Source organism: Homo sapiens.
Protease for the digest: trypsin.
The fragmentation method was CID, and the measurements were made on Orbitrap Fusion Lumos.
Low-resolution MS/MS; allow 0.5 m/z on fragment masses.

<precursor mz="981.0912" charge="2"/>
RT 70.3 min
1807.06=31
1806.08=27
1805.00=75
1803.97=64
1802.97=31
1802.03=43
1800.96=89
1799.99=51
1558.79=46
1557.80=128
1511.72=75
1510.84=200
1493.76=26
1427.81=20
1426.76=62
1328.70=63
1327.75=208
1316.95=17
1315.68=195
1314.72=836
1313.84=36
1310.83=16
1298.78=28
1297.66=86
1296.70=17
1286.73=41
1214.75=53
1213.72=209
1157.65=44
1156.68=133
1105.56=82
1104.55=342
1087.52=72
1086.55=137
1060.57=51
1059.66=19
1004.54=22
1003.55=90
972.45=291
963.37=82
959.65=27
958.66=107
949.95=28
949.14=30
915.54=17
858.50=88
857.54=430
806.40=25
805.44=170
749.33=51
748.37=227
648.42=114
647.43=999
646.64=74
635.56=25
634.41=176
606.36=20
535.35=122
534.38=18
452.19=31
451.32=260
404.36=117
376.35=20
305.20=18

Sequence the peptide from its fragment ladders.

The precursor at m/z 981.0912 with charge 2+ has a neutral mass of 1960.168 Da.

y series, read from the C-terminus, starting from water plus a proton (19.018):
y1 451.32: +432.30 = K(+304.21)
y3 647.43: +196.11 = a gap consistent with P + V
y5 857.54: +210.11 = a gap consistent with L/I + P
y6 958.66: +101.12 = T
y7 1059.66: +101.00 = T
y8 1156.68: +97.02 = P
y9 1213.72: +57.04 = G
y10 1327.75: +114.03 = N
y11 1426.76: +99.01 = V
y12 1557.80: +131.04 = M
From the last y ion to the whole peptide (MH+): 403.38 = V with the terminal +304.21

b series read N-terminus first; origin at a proton (1.007):
b1 404.36: +403.35 = V with the terminal +304.21
b2 535.35: +130.99 = M
b3 634.41: +99.06 = V
b4 748.37: +113.96 = N
b5 805.44: +57.07 = G
b7 1003.55: +198.11 = a gap consistent with P + T, or V + V
b8 1104.55: +101.00 = T
b10 1314.72: +210.17 = a gap consistent with L/I + P
b12 1510.84: +196.12 = a gap consistent with P + V
From the last b ion to the whole peptide (MH+ - H2O): 432.32 = K(+304.21)

Combined: (+304.21)-VMVNGPTT[210.17 Da][196.12 Da]K(+304.21). These steps give only the mass of each gap.

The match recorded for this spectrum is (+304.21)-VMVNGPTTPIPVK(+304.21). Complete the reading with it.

210.17 = PI (calculated 210.137)
196.12 = PV (calculated 196.121)
Calculated mass 1960.168 Da; observed 1960.168 Da.

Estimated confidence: 99%
Fragment assignments: 451.32 (y1); 647.43 (y3); 857.54 (y5); 958.66 (y6); 1059.66 (y7); 1156.68 (y8); 1213.72 (y9); 1327.75 (y10); 1426.76 (y11); 1557.80 (y12); 404.36 (b1); 535.35 (b2); 634.41 (b3); 748.37 (b4); 805.44 (b5); 1003.55 (b7); 1104.55 (b8); 1314.72 (b10); 1510.84 (b12); 1310.83 (y10-NH3); 1086.55 (b8-H2O); 1296.70 (b10-H2O); 1297.66 (b10-NH3); 1493.76 (b12-NH3); 376.35 (a1); 606.36 (a3); 1286.73 (a10); 452.19 (y1 isotope); 635.56 (b3 isotope); 648.42 (y3 isotope); 749.33 (b4 isotope); 806.40 (b5 isotope); 858.50 (y5 isotope); 959.65 (y6 isotope); 1004.54 (b7 isotope); 1105.56 (b8 isotope); 1157.65 (y8 isotope); 1214.75 (y9 isotope); 1298.78 (b10-NH3 isotope); 1315.68 (b10 isotope); 1328.70 (y10 isotope); 1427.81 (y11 isotope); 1511.72 (b12 isotope); 1558.79 (y12 isotope)